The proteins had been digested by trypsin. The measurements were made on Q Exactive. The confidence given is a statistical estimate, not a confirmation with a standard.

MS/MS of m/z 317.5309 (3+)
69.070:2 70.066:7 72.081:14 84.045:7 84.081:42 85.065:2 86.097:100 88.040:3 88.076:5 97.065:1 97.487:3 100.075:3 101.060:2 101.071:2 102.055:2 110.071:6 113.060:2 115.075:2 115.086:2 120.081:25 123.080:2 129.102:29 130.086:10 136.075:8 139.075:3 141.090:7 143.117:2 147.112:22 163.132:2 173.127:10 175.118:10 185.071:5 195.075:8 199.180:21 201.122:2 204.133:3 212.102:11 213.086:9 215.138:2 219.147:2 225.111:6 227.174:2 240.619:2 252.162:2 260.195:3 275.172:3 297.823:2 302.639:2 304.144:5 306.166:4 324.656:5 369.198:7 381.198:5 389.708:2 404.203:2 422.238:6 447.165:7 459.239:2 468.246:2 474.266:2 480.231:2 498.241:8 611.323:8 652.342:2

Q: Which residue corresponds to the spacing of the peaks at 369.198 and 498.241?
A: A residue mass of 129.043, that of glutamate (E), matches the observed gap of 129.043.

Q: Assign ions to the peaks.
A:
y1: 175.118
y3: 369.198
y4: 498.241
y5: 611.323
y5²⁺: 306.166
b2: 227.174
y4-H2O: 480.231
y4-H2O²⁺: 240.619
a2: 199.180
E-H2O immonium: 84.045
L/I immonium: 86.097
E immonium: 102.055
H immonium: 110.071

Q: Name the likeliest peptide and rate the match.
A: IILLEHGR
P(correct): 0.98

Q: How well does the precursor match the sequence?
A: Computed m/z 317.5309, giving 0.0 ppm error.

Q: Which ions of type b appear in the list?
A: b2.

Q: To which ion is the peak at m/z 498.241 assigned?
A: The peak at m/z 498.241 is y4: the last 4 residues (EHGR), charge 1+.